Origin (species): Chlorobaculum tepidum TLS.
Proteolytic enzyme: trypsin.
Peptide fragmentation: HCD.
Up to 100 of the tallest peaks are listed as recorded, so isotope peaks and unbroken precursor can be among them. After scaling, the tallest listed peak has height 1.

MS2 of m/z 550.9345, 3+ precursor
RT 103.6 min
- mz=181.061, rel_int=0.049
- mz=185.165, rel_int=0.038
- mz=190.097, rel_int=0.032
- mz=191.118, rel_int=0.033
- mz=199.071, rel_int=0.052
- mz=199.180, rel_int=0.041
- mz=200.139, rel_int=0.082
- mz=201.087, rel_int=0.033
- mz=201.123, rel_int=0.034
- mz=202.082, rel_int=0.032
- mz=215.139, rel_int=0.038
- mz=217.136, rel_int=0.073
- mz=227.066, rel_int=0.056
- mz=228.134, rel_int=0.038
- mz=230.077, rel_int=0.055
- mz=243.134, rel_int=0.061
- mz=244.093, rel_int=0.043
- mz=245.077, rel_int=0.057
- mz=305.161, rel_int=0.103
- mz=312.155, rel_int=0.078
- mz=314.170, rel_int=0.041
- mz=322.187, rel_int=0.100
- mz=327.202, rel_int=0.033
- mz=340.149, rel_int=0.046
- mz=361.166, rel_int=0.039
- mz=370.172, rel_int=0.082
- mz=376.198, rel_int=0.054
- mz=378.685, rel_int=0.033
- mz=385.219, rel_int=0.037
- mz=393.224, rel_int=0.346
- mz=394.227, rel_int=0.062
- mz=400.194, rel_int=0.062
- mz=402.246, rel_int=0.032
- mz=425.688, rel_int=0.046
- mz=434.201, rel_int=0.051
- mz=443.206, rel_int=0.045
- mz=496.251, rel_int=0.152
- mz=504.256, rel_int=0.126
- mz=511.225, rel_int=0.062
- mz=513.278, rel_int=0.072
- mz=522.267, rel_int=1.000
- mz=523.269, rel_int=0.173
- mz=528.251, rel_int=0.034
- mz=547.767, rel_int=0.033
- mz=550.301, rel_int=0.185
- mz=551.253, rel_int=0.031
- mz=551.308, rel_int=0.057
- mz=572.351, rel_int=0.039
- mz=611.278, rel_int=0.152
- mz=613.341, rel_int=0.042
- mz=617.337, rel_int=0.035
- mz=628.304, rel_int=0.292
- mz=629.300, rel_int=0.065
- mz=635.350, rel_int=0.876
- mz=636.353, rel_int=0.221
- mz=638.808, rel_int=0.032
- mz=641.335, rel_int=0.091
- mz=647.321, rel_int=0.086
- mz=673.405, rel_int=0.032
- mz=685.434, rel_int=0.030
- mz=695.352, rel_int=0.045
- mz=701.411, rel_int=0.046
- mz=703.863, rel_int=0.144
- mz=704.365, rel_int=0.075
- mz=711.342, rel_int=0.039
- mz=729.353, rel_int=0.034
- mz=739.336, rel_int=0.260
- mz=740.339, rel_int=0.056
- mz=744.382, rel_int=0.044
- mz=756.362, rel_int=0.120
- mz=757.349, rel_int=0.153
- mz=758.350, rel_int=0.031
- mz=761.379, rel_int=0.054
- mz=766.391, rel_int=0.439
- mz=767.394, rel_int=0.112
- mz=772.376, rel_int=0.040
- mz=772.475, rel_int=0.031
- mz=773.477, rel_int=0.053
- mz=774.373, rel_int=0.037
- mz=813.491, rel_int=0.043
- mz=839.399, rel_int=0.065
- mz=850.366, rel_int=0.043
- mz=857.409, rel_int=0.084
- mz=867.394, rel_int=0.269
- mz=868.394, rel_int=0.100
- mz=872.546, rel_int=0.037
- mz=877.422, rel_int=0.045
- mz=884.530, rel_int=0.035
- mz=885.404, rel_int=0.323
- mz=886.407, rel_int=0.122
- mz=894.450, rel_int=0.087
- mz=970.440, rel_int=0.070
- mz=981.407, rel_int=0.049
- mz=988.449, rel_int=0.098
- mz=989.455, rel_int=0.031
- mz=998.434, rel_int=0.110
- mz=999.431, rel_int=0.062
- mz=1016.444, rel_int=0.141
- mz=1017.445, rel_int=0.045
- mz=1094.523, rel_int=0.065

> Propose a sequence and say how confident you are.
EDIRDQQMIEAFR (0.99)

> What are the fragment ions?
522.267: y4, 635.350: y5, 766.391: y6, 393.224: y3, 885.404: b7, 867.394: b7-H2O, 739.336: b6-H2O, 636.353: y5 M+1, 523.269: y4 M+1, 757.349: b6, 496.251: b4-H2O, 611.278: b5-H2O, 703.863: y11++, 1016.444: b8, 504.256: y4-H2O, 886.407: b7 M+1, 767.394: y6 M+1, 998.434: b8-H2O, 305.161: y2-NH3, 868.394: b7-H2O M+1, 322.187: y2, 988.449: a8, 894.450: y7, 647.321: y10++, 857.409: a7, 370.172: b6-H2O++, 704.365: y11++ M+1, 513.278: int. IRDQ, 999.431: b8-H2O M+1, 394.227: y3 M+1, 400.194: int. RDQ, 243.134: int. IE, 245.077: b2, 740.339: b6-H2O M+1, 227.066: b2-H2O, 376.198: y3-NH3, 761.379: y12++, 434.201: b7-H2O++, 340.149: b3-H2O, 695.352: y11-NH3++, 877.422: y7-NH3, 1017.445: b8 M+1, 443.206: b7++, 244.093: int. DQ, 314.170: int. IEA, 215.139: int. IE-CO, 385.219: int. DIR, 617.337: y5-H2O, 729.353: a6, 528.251: int. RDQQ, 201.087: int. EA, 638.808: y10-NH3++, 758.350: b6 M+1, 989.455: a8 M+1

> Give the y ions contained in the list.
y2, y3, y4, y5, y6, y7, y10, y11 and y12.

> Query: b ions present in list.
b2, b6, b7 and b8.

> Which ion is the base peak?
At m/z 522.267: y4, corresponding to the last 4 residues (EAFR), charge 1+.